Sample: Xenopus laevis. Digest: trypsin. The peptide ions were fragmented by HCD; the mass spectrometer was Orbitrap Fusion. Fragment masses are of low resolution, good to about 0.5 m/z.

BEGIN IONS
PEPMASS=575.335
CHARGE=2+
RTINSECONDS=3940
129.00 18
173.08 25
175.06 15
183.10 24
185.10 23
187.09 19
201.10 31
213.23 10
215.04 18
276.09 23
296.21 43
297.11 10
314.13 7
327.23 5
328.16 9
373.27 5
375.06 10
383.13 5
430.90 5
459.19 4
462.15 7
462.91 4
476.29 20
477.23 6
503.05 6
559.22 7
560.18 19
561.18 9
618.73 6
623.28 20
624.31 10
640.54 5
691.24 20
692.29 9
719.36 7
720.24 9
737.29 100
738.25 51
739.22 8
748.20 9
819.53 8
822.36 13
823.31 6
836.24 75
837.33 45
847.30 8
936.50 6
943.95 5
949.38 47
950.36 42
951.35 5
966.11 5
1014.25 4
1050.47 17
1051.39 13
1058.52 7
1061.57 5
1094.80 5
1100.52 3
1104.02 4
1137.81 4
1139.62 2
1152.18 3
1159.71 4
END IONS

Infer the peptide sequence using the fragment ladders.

A precursor at m/z 575.335 with charge 2+ means a neutral mass of 1148.655 Da.

The y ions, taken from the C-terminus, build up from water plus a proton (19.018):
y1 175.06: +156.04 = R
y2 276.09: +101.03 = T
y3 375.06: +98.97 = V
y4 476.29: +101.23 = T
y5 623.28: +146.99 = F
y6 737.29: +114.01 = N
y7 836.24: +98.95 = V
y8 949.38: +113.14 = L/I
y9 1050.47: +101.09 = T
End of the y ladder to MH+: 99.19 = V

The b-ion series, read from the N-terminus, with a start of 1.007 (one proton):
b2 201.10: +200.09 = a gap that could be A + E, or C + P, or L/I + S, or T + V
b3 314.13: +113.03 = L/I

The peptide matched here is VTLVNFTVTR; its mass is calculated as 1148.655 Da. The steps do not tell L from I, so the letters chosen there are not shown by the ladders.

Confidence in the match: 99%
Explained peaks:
175.06 → y1
276.09 → y2
375.06 → y3
476.29 → y4
623.28 → y5
737.29 → y6
836.24 → y7
949.38 → y8
1050.47 → y9
201.10 → b2
314.13 → b3
459.19 → y4-17
719.36 → y6-18
720.24 → y6-17
183.10 → b2-18
296.21 → b3-18
173.08 → a2
477.23 → y4 13C
624.31 → y5 13C
738.25 → y6 13C
837.33 → y7 13C
1051.39 → y9 13C